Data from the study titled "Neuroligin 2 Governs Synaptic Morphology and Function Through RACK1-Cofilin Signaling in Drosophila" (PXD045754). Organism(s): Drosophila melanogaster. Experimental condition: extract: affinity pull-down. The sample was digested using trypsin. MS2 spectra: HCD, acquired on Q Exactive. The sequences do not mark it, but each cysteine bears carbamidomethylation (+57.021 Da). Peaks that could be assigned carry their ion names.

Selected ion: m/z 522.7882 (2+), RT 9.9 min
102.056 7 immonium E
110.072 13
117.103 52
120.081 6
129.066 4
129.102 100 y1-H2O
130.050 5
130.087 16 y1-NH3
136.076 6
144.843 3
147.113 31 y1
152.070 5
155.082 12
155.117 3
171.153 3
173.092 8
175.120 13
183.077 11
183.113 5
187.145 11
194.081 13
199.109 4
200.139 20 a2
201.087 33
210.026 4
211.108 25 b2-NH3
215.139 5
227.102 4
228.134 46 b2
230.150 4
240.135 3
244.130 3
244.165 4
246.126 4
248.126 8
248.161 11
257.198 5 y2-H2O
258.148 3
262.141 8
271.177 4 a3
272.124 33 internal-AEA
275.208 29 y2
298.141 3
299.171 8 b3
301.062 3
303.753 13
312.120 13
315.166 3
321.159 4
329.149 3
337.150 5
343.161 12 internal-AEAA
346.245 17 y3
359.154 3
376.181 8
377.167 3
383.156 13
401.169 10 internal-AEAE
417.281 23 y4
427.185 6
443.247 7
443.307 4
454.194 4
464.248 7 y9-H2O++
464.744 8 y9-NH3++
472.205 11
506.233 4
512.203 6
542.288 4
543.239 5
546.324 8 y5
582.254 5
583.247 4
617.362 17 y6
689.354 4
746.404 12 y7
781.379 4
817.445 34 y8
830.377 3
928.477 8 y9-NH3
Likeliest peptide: VQAEAEAAKK, probability 0.99
Modifications: none | Calculated mass: 1043.5611 Da | Precursor mass error: +0.7 ppm | Share of listed intensity explained: 54% | Cleavages seen: 8 of 9 | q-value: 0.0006 | Precursor neutral mass: 1043.562 Da | Residues whose order the peaks leave open: V1-Q2